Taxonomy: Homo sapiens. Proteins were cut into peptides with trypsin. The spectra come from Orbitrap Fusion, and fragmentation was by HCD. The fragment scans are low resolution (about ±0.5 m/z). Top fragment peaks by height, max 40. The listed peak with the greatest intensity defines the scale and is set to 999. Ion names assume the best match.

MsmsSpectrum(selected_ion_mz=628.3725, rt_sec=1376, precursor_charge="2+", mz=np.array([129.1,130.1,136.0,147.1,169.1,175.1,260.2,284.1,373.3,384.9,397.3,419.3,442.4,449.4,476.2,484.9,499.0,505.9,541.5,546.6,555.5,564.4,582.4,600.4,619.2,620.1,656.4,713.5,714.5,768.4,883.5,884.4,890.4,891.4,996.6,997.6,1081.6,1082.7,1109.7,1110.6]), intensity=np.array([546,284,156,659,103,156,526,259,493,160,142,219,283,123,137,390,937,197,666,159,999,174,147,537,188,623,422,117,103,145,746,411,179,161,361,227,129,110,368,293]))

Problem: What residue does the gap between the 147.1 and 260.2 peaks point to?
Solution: The separation is 113.1, consistent with leucine or isoleucine (L/I) at residue mass 113.1.

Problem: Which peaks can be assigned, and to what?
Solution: b10^2 (555.5), b9^2 (499.0), y8 or b8 (883.5), y1 (147.1), a1 (129.1), b5 (600.4), y2 (260.2), y3 (373.3), y6 (656.4), b10 (1109.7), b9 (996.6), b10 M+1 (1110.6), y8^2 or b8^2 (442.4), b9 M+1 (997.6), precursor-H2O^2 (619.2), b7^2 (384.9), b5-H2O (582.4), b7 (768.4), y10-H2O or a10 (1081.6)

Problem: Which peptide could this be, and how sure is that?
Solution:
1. RESKVPADLLK	0.99

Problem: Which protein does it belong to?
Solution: DNA-dependent protein kinase catalytic subunit (PRKDC, P78527), residues 3874 to 3884.